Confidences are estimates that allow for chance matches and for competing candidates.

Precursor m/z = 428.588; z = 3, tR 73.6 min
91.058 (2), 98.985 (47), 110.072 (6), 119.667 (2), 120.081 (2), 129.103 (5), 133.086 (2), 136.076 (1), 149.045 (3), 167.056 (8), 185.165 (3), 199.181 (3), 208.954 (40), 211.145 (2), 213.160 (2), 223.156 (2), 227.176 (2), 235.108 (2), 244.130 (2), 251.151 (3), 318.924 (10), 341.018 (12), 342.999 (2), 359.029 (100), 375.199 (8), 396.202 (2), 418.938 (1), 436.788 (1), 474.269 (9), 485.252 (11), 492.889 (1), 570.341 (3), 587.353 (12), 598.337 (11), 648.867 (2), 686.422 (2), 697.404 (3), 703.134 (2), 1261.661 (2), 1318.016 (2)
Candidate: HLYALVLVNNK - firm
Molecular formula: C60H98N16O15 | Calculated monoisotopic mass: 1282.7398 Da | Bonds covered: 6 of 10 | Protein match: Biglycan (BGN, P21810) | Organism: Homo sapiens | Residues the ladder does not order: H1-L2, Y3-A4, N9-K11
Peak labels: 587.35 y(5) | 598.34 b(5) | 485.25 b(4) | 474.27 y(4) | 375.20 y(3) | 110.07 imm(H) | 129.10 y(1)-H2O | 251.15 b(2) | 697.40 b(6) | 570.34 a(5) | 686.42 y(6) | 223.16 a(2) | 396.20 b(3)-H2O | 244.13 y(2)-NH3 | 136.08 imm(Y)

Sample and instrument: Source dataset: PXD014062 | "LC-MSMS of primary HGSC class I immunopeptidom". Sampled organism(s): Homo sapiens. Recorded for this sample: material: ovarian tumor tissue; clinical group: high-grade serous ovarian carcinoma; extract: MHC class I immunoprecipitated peptides (W6/32). The peptides under study were measured in the absence of a protease digestion step. Measured on Q Exactive HF.